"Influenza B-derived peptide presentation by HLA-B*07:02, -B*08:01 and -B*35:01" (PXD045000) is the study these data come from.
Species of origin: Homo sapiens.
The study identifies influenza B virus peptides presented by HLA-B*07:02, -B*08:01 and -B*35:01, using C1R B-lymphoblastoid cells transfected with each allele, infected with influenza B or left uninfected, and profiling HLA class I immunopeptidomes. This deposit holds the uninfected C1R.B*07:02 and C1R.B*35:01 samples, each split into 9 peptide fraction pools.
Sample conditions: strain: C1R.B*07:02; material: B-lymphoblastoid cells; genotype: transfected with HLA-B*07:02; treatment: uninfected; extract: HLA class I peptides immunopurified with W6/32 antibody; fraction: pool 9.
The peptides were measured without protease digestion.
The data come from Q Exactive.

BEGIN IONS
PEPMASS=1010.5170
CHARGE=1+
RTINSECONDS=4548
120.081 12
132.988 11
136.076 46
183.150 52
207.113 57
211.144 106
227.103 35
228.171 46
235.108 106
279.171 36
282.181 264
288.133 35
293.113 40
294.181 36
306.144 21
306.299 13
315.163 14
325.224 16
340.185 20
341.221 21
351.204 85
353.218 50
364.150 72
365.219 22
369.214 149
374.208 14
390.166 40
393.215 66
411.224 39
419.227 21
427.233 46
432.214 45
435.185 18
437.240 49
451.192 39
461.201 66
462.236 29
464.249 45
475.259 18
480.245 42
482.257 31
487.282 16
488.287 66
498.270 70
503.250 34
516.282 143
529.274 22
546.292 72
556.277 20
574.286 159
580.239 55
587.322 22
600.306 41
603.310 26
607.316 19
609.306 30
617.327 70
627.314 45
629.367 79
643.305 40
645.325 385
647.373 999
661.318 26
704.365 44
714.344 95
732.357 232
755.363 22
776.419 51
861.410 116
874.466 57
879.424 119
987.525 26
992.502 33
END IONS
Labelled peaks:
y2 +FL 279.171
y4 +AS 437.240
y6 +PL 647.373
y7 +E 776.419
b2 +AY 235.108
b3 +E 364.150
b4 +P 461.201
b5 +L 574.286
b6 +A 645.325
b7 +S 732.357
b8 +F 879.424
y4-H2O 419.227
y6-H2O 629.367
b5-H2O 556.277
b6-H2O 627.314
b7-H2O 714.344
b8-H2O 861.410
a2 207.113
a5 546.292
a6 617.327
a7 704.365
parent-H2O 992.502
internal PL-CO 183.150
internal PL 211.144
internal EP 227.103
internal PLA 282.181
internal ASF-H2O 288.133
internal YE 293.113
internal ASF 306.144
internal EPL 340.185
internal PLAS 369.214
internal YEP 390.166
internal EPLA 411.224
internal YEPL 503.250
internal PLASF 516.282
imm. F 120.081
imm. Y 136.076
Peptide: AYEPLASFL, 0.99
Precursor error: -2.3 ppm; Intensity explained: 76%; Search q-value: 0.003; Protein: V-type proton ATPase subunit d 1 (ATP6V0D1, P61421); Protein positions: 89-97; Protein's organism: Homo sapiens; Measured neutral mass: 1009.510 Da; Stretches of unproven order: A1-Y2